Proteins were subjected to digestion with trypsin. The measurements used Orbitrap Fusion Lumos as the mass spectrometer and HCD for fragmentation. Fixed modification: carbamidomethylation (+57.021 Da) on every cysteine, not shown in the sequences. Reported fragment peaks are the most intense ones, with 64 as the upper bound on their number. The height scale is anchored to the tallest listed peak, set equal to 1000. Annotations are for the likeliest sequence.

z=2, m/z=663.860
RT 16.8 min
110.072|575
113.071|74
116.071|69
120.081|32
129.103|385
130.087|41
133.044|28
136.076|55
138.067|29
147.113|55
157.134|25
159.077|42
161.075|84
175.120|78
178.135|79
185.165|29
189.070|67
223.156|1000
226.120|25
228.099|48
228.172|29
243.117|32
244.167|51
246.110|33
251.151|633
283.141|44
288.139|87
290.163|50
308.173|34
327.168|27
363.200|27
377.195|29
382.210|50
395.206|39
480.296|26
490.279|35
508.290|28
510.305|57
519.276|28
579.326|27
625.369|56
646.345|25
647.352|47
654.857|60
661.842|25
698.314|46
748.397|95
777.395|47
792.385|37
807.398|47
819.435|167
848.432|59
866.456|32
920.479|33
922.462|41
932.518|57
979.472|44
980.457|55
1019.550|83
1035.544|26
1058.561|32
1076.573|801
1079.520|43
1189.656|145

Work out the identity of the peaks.
y1+ = 175.120; y3+ = 363.200; y6+ = 647.352; y7+ = 748.397; y8+ = 819.435; y9+ = 932.518; y10+ = 1019.550; y11+ = 1076.573; y12+ = 1189.656; b2+ = 251.151; b3+ = 308.173; b4+ = 395.206; b5+ = 508.290; b6+ = 579.326; y11-H2O+ = 1058.561; b4-H2O+ = 377.195; b5-H2O+ = 490.279; b8-NH3+ = 777.395; a2+ = 223.156; a5+ = 480.296; precursor-H2O++ = 654.857; imm(H) = 110.072

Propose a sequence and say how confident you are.
HIGSLATNGITSR - 99%